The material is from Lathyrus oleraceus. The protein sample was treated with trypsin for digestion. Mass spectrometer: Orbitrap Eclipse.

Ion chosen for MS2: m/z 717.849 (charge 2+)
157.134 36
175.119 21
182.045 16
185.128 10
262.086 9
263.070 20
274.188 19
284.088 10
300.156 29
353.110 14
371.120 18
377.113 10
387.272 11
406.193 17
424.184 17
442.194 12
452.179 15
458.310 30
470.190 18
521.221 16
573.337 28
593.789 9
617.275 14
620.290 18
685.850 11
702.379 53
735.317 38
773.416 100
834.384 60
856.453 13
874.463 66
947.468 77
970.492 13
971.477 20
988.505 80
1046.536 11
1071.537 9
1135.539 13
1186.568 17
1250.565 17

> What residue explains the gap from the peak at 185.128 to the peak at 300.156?
The observed gap, 115.028, agrees with the residue mass of aspartate (D), 115.027.

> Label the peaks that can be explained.
y1 175.119; y2 274.188; y3 387.272; y4 458.310; y5 573.337; y6 702.379; y7 773.416; y8 874.463; y9 988.505; y10 1135.539; y11 1250.565; b2 185.128; b3 300.156; y8-H2O 856.453; y9-H2O 970.492; y9-NH3 971.477; y11-CH4SO 1186.568; y11-NH3²⁺ 617.275; a2 157.134; precursor-CH4SO²⁺ 685.850; internal-M[+15.9949]N 262.086; internal-DM[+15.9949] 263.070; internal-DM[+15.9949]N 377.113

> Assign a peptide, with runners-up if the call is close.
ALDM[+15.9949]NTAEDAIVR [99%]
Probably co-isolated: EGDSVIVDVDSDGK, 2+, precursor 717.83. Ions: y4 406.193; y5 521.221; y6 620.290; y7 735.317; y8 834.384; y9 947.468; y10 1046.536